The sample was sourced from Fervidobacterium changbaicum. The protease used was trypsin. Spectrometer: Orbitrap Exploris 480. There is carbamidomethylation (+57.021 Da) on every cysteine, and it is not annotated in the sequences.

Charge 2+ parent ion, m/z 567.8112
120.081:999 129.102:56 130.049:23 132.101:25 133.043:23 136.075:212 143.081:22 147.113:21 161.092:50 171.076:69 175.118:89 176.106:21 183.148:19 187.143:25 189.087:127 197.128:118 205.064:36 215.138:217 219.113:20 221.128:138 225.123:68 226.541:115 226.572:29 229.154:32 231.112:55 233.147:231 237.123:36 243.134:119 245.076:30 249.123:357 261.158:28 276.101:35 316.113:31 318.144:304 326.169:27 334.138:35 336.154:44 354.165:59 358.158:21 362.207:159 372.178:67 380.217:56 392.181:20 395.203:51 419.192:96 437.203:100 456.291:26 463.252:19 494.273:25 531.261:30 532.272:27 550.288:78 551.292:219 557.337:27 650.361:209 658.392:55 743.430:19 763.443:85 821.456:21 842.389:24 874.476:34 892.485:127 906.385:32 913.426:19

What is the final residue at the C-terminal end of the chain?
Residue: arginine (R).

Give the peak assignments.
y(1) +R (175.118), y(3) +GY (395.203), y(4) +V (494.273), y(5) +G (551.292), y(6) +V (650.361), y(7) +I (763.443), y(8) +E (892.485), b(2) +EL (243.134), b(3) +E (372.178), y(8)-H2O (874.476), b(2)-H2O (225.123), b(3)-H2O (354.165), a(2) (215.138), imm. Y (136.075)

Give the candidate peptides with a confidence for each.
ELEIVGVGYR
Est. probability: 0.99

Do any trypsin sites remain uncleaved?
Missed cleavages: none.